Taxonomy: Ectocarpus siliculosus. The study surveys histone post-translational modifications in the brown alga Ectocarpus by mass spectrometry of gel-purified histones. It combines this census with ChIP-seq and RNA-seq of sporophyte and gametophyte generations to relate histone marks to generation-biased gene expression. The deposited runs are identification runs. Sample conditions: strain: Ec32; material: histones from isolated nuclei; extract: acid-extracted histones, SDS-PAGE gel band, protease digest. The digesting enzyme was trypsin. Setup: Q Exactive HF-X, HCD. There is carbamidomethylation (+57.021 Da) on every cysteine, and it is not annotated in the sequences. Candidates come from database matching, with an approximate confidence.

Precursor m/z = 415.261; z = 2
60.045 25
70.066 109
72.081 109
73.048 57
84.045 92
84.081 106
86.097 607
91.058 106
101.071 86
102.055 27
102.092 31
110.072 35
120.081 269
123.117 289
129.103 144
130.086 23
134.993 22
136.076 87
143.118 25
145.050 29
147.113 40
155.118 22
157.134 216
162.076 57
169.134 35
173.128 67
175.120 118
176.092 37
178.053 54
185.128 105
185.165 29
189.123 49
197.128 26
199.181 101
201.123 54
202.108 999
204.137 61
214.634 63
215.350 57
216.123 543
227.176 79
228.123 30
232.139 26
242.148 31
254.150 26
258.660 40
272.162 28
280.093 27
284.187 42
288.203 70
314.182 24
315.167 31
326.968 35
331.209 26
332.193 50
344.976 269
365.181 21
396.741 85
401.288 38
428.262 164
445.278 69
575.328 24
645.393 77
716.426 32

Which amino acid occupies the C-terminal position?
Lysine, K.

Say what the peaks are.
{"147.113": "y1", "204.137": "y2", "332.193": "y3", "445.278": "y4", "645.393": "y6", "716.426": "y7", "185.128": "b2", "272.162": "b3", "129.103": "y1-H2O", "130.086": "y1-NH3", "314.182": "y3-H2O", "315.167": "y3-NH3", "254.150": "b3-H2O", "157.134": "a2", "60.045": "imm(S)", "84.045": "imm(Q-NH3)", "84.081": "imm(K-NH3)", "86.097": "imm(L/I)", "101.071": "imm(Q)"}

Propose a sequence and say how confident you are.
LASILQGK 99%

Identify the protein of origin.
Alanine--tRNA ligase (ALARS, D7FPP9), residues 273 to 280.